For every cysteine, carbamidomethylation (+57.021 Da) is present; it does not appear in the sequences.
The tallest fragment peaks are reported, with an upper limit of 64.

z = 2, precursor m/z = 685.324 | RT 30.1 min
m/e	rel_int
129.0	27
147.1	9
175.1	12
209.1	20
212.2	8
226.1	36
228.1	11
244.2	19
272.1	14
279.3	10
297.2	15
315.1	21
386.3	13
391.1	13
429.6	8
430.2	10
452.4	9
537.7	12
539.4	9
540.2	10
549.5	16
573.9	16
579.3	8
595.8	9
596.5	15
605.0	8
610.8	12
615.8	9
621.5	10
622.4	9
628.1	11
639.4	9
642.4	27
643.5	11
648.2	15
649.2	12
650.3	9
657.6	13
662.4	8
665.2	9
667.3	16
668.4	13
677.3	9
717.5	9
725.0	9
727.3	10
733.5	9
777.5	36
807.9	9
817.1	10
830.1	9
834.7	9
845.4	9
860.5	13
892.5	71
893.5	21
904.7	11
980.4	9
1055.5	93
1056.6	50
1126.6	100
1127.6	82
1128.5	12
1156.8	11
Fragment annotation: {"y(1)": 175.1, "y(2)": 272.1, "y(3)": 386.3, "y(5)": 648.2, "y(6)": 777.5, "y(7)": 892.5, "y(8)": 1055.5, "y(9)": 1126.6, "y(10)^2": 628.1, "b(2)": 244.2, "b(3)": 315.1, "b(2)-H2O": 226.1, "b(3)-H2O": 297.2, "y(7) 13C": 893.5, "y(8) 13C": 1056.6, "y(9) 13C": 1127.6}
Best candidate: DKAYDEVYNPR (99%)
Mods: none | Theoretical neutral mass: 1368.6310 Da | Explained intensity: 53% | Residues whose order the peaks leave open: V7-Y8

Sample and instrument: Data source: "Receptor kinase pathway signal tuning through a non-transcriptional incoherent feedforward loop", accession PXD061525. The sample originates from Arabidopsis thaliana. Sample details: treatment: CLE45 peptide; material: roots; dose: 20 nM; time: 3 h treatment; extract: anti-GFP immunoprecipitate, gel lane 15-250 kDa. Protein digestion was performed with trypsin. The instrument was Orbitrap Fusion. Fragment m/z values are accurate only to about 0.5.